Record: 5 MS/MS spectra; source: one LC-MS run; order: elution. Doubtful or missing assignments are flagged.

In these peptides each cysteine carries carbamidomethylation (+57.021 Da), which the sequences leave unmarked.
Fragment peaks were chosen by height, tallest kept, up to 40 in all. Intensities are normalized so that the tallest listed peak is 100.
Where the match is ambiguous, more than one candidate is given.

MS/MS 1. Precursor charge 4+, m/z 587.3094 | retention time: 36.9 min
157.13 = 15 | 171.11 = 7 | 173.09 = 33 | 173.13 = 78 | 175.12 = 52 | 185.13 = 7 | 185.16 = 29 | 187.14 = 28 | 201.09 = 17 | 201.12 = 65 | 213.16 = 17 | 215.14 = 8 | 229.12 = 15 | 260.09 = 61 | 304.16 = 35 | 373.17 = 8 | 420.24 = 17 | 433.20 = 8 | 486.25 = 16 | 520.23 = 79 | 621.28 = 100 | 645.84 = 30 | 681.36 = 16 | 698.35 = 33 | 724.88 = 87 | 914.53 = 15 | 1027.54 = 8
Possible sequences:
1) SGDILVGKVTPKGETELTSEER selected as M+1: 0.90
Elemental formula: C99H169N27O38
Explained intensity: 70%
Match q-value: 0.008
Precursor neutral mass: 2345.208 Da (M+1 peak)
What each peak is:
  173.13 internal VT-28
  175.12 y1
  185.16 internal LV-28
  187.14 internal LT-28
  201.12 internal VT
  213.16 internal LV
  215.14 internal LT
  229.12 internal DI
  260.09 b3
  304.16 y2
  373.17 b4
  433.20 y3
  486.25 b5
  520.23 y4
  621.28 y5
  681.36 b20^3

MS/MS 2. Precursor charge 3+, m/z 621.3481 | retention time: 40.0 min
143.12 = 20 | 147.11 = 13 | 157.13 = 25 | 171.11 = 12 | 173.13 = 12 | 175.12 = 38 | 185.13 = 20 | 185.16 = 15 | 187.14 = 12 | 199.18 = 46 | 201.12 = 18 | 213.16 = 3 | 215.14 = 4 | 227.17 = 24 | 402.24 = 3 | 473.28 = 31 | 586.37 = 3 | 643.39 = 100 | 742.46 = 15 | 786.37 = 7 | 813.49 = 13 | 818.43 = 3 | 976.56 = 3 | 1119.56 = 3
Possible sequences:
1) IIEGKGATN[Deamidated]YAVGLAVQR selected as M+1: 0.75
2) IIEGKGATNYAVGLAVQR selected as M+2: 0.15
The extra dalton could be deamidation or an isotope peak.
Precursor neutral mass: 1861.022 Da (M+1 peak)
What each peak is for the first candidate:
  143.12 internal AV-28
  157.13 internal LA-28
  171.11 internal AV
  175.12 y1
  185.13 internal LA
  199.18 a2
  227.17 b2
  402.24 y3
  473.28 y4
  586.37 y5
  643.39 y6
  742.46 y7
  813.49 y8
  976.56 y9
  1119.56 b11

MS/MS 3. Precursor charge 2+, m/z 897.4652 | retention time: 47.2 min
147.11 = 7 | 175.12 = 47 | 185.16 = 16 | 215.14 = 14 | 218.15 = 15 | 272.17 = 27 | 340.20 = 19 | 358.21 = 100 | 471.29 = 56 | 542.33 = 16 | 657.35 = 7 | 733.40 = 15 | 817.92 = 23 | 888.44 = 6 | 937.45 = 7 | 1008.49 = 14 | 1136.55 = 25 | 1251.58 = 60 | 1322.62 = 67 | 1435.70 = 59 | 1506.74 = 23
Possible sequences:
1) SAKALADQAEEFSNLAK selected as M+1: 0.99
Elemental formula: C77H125N21O28
Explained intensity: 81%
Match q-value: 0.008
Precursor neutral mass: 1792.916 Da (M+1 peak)
What each peak is:
  147.11 y1
  218.15 y2
  340.20 b4-18
  358.21 b4
  471.29 b5
  542.33 b6
  657.35 b7
  817.92 y15^2
  888.44 prec-17^2
  937.45 y8
  1008.49 y9
  1136.55 y10
  1251.58 y11
  1322.62 y12
  1435.70 y13
  1506.74 y14

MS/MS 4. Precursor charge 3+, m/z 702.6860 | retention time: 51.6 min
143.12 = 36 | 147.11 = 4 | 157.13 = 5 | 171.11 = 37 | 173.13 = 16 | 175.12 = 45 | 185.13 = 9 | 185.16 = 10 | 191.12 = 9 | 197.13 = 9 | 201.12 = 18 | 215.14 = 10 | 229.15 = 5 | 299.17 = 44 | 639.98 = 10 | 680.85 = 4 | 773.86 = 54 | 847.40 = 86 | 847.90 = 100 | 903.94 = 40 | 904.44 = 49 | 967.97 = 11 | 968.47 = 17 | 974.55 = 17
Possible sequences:
1) AVQLFGGYGYTREYPVER selected as M+1: 0.90
Elemental formula: C97H141N25O28
Explained intensity: 79%
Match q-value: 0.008
Precursor neutral mass: 2105.036 Da (M+1 peak)
What each peak is:
  143.12 a2
  171.11 b2
  175.12 y1
  197.13 internal PV
  299.17 b3
  773.86 y13^2
  847.40 y14^2
  847.90 y14^2 13C
  903.94 y15^2
  904.44 y15^2 13C
  967.97 y16^2

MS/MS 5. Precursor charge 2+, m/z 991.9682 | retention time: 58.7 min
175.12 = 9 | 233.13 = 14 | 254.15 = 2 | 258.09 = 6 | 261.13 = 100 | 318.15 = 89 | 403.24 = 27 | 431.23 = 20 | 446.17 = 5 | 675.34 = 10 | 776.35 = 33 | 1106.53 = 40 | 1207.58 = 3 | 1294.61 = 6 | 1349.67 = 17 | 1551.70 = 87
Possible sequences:
1) M[Oxidation]LGLPCSTPEEAVEAYAK selected as M+1: 0.90
Elemental formula: C85H136N20O30S2
Explained intensity: 92%
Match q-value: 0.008
Precursor neutral mass: 1981.922 Da (M+1 peak)
What each peak is:
  233.13 a2
  254.15 b3-64
  258.09 internal PC
  261.13 b2
  318.15 b3
  403.24 a4
  431.23 b4
  446.17 internal PCST
  776.35 y14^2
  1106.53 y10
  1207.58 y11
  1294.61 y12
  1551.70 y14

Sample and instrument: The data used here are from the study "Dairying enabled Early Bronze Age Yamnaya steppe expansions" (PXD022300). Ancient dental calculus from individuals of the western Eurasian steppe, from the Eneolithic to the Late Bronze Age, was analysed by shotgun palaeoproteomics. The aim was to detect dietary milk proteins and their animal source, and to test whether dairying began at the start of the Early Bronze Age. Each run is one individual's calculus extract. The sample: organism: Homo sapiens; material: dental calculus (ancient). Digestion was done with trypsin. The spectra were recorded on Q Exactive HF.